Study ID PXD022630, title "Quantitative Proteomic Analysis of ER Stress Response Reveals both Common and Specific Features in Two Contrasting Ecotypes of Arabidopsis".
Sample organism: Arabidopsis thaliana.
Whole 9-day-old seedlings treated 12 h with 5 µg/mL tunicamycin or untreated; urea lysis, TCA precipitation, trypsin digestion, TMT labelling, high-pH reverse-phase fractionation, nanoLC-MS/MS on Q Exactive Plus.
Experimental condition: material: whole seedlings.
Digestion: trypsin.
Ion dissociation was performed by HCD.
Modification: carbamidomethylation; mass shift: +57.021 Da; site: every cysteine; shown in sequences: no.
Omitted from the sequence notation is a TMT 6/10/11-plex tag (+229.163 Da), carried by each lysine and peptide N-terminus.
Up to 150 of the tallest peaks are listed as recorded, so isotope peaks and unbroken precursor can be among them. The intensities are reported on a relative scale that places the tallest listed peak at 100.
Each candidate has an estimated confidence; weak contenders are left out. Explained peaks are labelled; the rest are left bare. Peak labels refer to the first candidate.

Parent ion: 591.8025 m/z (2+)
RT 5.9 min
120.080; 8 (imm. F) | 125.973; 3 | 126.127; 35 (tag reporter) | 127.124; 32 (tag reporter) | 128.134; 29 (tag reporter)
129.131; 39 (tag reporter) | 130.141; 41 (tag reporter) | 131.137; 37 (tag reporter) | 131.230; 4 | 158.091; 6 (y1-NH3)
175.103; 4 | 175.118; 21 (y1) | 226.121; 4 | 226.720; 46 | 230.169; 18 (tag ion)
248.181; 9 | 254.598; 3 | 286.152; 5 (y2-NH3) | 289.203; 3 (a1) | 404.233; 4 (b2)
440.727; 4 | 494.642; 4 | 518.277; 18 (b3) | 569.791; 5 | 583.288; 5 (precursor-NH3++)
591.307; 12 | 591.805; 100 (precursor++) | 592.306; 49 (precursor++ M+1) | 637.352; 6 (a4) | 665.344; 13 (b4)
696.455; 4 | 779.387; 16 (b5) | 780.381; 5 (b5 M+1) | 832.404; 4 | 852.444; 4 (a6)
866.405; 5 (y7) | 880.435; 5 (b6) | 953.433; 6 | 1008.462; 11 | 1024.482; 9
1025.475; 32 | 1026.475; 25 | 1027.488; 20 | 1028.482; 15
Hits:
  SSNFNTQR | 99%
Mods: only the fixed ones
Chemical formula: C46[13C]4H80N15[15N]O17
Monoisotopic mass: 1181.5992 Da
Precursor error: -7.4 ppm
Explained intensity: 69%
Cleavages seen: 7 of 7
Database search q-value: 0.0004